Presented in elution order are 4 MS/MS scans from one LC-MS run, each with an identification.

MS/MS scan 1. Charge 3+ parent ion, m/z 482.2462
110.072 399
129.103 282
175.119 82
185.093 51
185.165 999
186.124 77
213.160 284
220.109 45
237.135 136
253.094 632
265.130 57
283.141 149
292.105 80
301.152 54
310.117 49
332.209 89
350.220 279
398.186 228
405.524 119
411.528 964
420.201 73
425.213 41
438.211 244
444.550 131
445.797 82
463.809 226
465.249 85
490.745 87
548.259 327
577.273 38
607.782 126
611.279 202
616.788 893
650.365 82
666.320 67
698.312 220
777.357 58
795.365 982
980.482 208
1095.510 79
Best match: IVHDGKPSEGSYR [high, 99%]
Monoisotopic mass: 1443.7106 Da; Precursor mass error: +4.2 ppm; Explained intensity: 88%; From protein: Ubiquitin carboxyl-terminal hydrolase 39 (USP39, Q53GS9); Location: 503-515
Identified fragments:
110.07,imm H
175.12,y1+
185.09,internal-PS
185.17,a2+
186.12,internal-GK
213.16,b2+
237.14,internal-VH
253.09,internal-HD
301.15,internal-DGK
310.12,internal-HDG
332.21,b3-H2O+
350.22,b3+
398.19,y7++
411.53,y11+++
425.21,y3+
438.21,internal-HDGK
444.55,y12+++
465.25,b4+
490.75,y9++
548.26,y10++
607.78,y11-H2O++
611.28,y5+
616.79,y11++
650.37,b6+
666.32,y12++
698.31,y6+
777.36,y7-H2O+
795.37,y7+
980.48,y9+
1095.51,y10+

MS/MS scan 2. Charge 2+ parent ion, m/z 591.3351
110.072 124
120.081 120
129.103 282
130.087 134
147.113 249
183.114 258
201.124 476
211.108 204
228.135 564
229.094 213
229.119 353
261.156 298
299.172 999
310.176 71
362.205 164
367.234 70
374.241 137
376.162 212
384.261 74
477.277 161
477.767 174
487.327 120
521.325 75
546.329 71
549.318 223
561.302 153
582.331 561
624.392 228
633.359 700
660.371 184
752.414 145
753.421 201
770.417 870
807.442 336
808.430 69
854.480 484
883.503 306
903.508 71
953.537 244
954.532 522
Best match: LNALHSALGGTK [high, 99%]
Monoisotopic mass: 1180.6564 Da; Precursor mass error: -0.7 ppm; Explained intensity: 57%; From protein: Ubiquitin carboxyl-terminal hydrolase 39 (USP39, Q53GS9); Location: 327-338
Identified fragments:
110.07,imm H
129.10,y1-H2O+
130.09,y1-NH3+
147.11,y1+
211.11,b2-NH3+
228.14,b2+
299.17,b3+
362.21,y4+
521.33,a5+
546.33,y6+
549.32,b5+
582.33,prec-H2O++
633.36,y7+
752.41,y8-H2O+
770.42,y8+
883.50,y9+
954.53,y10+

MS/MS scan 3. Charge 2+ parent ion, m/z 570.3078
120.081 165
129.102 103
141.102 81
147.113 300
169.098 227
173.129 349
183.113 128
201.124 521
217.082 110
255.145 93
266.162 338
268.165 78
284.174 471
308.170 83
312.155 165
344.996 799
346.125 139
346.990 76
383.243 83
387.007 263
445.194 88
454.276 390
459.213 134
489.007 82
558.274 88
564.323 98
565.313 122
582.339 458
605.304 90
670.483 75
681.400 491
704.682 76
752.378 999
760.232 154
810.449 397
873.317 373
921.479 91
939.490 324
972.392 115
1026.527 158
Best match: LSEEVQAVHK [high, 99%]
Monoisotopic mass: 1138.5982 Da; Precursor mass error: +2.5 ppm; Explained intensity: 58%; From protein: Ubiquitin carboxyl-terminal hydrolase 39 (USP39, Q53GS9); Location: 484-493
Identified fragments:
129.10,y1-H2O+
147.11,y1+
173.13,a2+
183.11,b2-H2O+
201.12,b2+
217.08,internal-SE
266.16,y2-H2O+
284.17,y2+
312.16,b3-H2O+
346.13,internal-SEE
383.24,y3+
445.19,internal-SEEV
454.28,y4+
459.21,b4+
558.27,b5+
565.31,y5-NH3+
582.34,y5+
681.40,y6+
810.45,y7+
921.48,y8-H2O+
939.49,y8+
1026.53,y9+

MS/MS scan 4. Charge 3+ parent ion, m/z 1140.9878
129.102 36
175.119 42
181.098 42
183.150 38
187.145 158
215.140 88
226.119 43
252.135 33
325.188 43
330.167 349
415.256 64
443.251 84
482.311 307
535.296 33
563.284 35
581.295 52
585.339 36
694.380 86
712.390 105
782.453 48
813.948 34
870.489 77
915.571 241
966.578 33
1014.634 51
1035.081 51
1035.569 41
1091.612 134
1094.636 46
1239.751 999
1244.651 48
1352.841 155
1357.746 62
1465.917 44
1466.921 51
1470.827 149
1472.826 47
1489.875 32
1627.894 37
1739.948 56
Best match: TLDLPTAPLYKDEKEQLIIPQVPLFNILAK [fairly high, 90%]
Monoisotopic mass: 3419.9320 Da; Precursor mass error: +2.8 ppm; Explained intensity: 67%; From protein: Ubiquitin carboxyl-terminal hydrolase 39 (USP39, Q53GS9); Location: 392-421
Identified fragments:
129.10,y1-H2O+
187.15,a2+
215.14,b2+
226.12,internal-PQ
325.19,internal-PQV
330.17,b3+
415.26,a4+
443.25,b4+
585.34,internal-PLFNI
694.38,b7-H2O+
712.39,b7+
915.57,y8+
1014.63,y9+
1091.61,b19++
1239.75,y11+
1352.84,y12+
1465.92,y13+
1466.92,y13+ isotope

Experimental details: The sample under study is from Homo sapiens. Ion dissociation was performed by HCD.